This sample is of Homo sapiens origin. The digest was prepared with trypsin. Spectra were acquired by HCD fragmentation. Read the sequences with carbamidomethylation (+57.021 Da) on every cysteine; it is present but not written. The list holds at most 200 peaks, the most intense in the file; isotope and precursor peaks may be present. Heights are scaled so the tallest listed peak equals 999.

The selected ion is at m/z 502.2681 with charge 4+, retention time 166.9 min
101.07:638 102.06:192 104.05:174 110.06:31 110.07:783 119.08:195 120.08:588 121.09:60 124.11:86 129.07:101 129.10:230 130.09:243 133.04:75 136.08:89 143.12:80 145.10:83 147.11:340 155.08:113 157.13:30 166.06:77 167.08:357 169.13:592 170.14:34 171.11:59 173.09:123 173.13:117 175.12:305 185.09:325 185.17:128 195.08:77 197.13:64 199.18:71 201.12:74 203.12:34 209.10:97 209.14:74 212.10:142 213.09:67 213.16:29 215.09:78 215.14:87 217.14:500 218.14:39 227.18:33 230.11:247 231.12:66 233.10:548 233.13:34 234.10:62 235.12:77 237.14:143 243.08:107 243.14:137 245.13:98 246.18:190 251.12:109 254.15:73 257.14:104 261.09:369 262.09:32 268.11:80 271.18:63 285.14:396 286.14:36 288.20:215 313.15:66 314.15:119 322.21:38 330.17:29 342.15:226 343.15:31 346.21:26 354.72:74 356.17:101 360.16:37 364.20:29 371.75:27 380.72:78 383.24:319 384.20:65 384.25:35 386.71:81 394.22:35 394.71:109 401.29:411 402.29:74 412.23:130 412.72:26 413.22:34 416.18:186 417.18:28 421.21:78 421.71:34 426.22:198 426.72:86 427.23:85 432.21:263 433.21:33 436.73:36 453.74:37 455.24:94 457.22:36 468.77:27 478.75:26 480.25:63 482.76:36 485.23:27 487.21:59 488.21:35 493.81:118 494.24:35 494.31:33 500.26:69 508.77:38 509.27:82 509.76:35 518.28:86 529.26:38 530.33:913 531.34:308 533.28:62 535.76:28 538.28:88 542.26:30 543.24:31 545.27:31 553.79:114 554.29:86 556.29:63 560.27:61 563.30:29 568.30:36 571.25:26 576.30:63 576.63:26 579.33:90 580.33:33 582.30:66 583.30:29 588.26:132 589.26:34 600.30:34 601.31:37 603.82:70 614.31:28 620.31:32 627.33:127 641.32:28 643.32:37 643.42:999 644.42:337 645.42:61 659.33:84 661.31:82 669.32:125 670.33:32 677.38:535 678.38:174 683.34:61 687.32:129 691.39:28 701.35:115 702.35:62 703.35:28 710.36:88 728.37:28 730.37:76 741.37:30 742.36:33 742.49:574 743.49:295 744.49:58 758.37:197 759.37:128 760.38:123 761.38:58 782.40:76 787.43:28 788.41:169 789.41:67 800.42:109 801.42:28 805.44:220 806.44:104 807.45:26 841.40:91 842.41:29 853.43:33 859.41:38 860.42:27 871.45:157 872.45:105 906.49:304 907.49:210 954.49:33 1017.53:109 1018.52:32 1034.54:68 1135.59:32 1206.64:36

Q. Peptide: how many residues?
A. Residues: 17.

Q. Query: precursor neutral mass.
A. Applying (m/z − 1.00728) × 4 yields 2005.043 Da.

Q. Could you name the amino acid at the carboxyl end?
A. That is lysine (K).

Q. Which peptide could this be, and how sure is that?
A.
1. IMFHATVATQTQFFHVK	0.99

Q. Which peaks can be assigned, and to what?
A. [(101.07, "imm(Q)"), (104.05, "imm(M)"), (110.07, "imm(H)"), (120.08, "imm(F)"), (121.09, "imm(F) 13C"), (129.10, "y1-H2O"), (130.09, "y1-NH3"), (147.11, "y1"), (217.14, "a2"), (218.14, "a2 13C"), (245.13, "b2"), (246.18, "y2"), (356.17, "internal-FHA"), (383.24, "y3"), (384.20, "internal-FHV"), (384.25, "y3 13C"), (394.71, "y6-NH3++"), (416.18, "internal-MFH"), (417.18, "internal-MFH 13C"), (432.21, "internal-FFH"), (433.21, "internal-FFH 13C"), (453.74, "y7++"), (457.22, "internal-FHAT"), (487.21, "internal-MFHA"), (488.21, "internal-MFHA 13C"), (508.77, "y8-H2O++"), (509.27, "y8-NH3++"), (509.76, "y8-NH3++ 13C"), (529.26, "b4"), (568.30, "y9++"), (600.30, "b5"), (601.31, "b11++"), (603.82, "y10++"), (677.38, "y5"), (678.38, "y5 13C"), (683.34, "b6-H2O"), (701.35, "b6"), (702.35, "b6 13C"), (703.35, "b6 13C2"), (782.40, "b7-H2O"), (788.41, "y6-NH3"), (789.41, "y6-NH3 13C"), (800.42, "b7"), (805.44, "y6"), (806.44, "y6 13C"), (807.45, "y6 13C2"), (871.45, "b8"), (872.45, "b8 13C"), (906.49, "y7"), (907.49, "y7 13C"), (954.49, "b9-H2O"), (1017.53, "y8-NH3"), (1018.52, "y8-NH3 13C"), (1034.54, "y8"), (1135.59, "y9"), (1206.64, "y10")]

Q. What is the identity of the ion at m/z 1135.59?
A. m/z: 1135.59 | Ion: y9 | Description: the last 9 residues (TQTQFFHVK), charge 1+